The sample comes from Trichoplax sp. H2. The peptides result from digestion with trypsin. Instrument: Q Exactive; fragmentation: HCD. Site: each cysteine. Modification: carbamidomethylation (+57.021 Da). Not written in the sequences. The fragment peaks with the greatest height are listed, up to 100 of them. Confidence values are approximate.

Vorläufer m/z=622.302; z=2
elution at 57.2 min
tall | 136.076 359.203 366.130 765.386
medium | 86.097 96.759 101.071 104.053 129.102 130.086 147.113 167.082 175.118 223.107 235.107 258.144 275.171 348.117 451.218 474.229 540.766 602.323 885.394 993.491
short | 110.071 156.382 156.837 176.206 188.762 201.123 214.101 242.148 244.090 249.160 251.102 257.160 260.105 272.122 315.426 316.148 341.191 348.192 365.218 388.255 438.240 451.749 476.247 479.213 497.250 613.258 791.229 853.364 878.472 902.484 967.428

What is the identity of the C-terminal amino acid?
Arginine [R].

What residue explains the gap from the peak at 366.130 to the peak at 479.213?
The residue matching the gap of 113.083 is leucine or isoleucine (L/I), residue mass 113.084.

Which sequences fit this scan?
YSDIYKDPSR
Reliability: 99%

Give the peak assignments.
  86.097 imm. L/I
  136.076 imm. Y
  175.118 y1
  223.107 a2
  251.102 b2
  316.148 int. SDI
  341.191 y3-H2O
  348.117 b3-H2O
  359.203 y3
  366.130 b3
  451.218 a4
  474.229 y4
  479.213 b4
  497.250 y8(2+)
  540.766 y9(2+)
  602.323 y5
  765.386 y6
  878.472 y7
  885.394 b7
  993.491 y8

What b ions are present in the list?
b2, b3, b4 and b7.

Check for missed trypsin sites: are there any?
1 found, after K6.